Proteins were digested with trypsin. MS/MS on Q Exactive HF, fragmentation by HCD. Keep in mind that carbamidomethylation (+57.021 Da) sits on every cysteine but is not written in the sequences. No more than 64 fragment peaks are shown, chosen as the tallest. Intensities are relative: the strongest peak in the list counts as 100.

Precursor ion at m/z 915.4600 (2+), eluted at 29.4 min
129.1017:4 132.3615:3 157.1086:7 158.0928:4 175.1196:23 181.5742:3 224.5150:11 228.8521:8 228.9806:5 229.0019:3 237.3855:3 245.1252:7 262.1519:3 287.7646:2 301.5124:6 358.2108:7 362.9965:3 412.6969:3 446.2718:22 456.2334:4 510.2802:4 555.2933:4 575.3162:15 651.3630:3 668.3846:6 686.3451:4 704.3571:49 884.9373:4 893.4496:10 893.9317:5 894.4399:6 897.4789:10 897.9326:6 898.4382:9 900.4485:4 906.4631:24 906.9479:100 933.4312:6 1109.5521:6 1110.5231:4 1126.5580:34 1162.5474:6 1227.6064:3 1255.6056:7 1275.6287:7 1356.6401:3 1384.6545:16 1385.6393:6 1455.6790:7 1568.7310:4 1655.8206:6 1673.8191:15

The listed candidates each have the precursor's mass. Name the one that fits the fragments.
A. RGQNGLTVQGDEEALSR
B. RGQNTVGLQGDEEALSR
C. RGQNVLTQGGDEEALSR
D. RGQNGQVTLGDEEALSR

C
b and y ions that find a matching peak: 12 for A, 12 for B, 18 for C and 12 for D.

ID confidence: near certain
Ion assignments:
  157.1086 y1-H2O
  158.0928 y1-NH3
  175.1196 y1
  245.1252 y2-NH3
  262.1519 y2
  358.2108 y3-NH3
  446.2718 y4
  456.2334 b4
  555.2933 b5
  575.3162 y5
  651.3630 b6-NH3
  668.3846 b6
  686.3451 y6-H2O
  704.3571 y6
  897.4789 b8
  906.4631 precursor-H2O(2+)
  906.9479 precursor-NH3(2+)
  933.4312 y9
  1109.5521 b11-NH3
  1126.5580 b11
  1162.5474 y11
  1227.6064 a12
  1255.6056 b12
  1275.6287 y12
  1384.6545 b13
  1455.6790 b14
  1655.8206 b16
  1673.8191 y16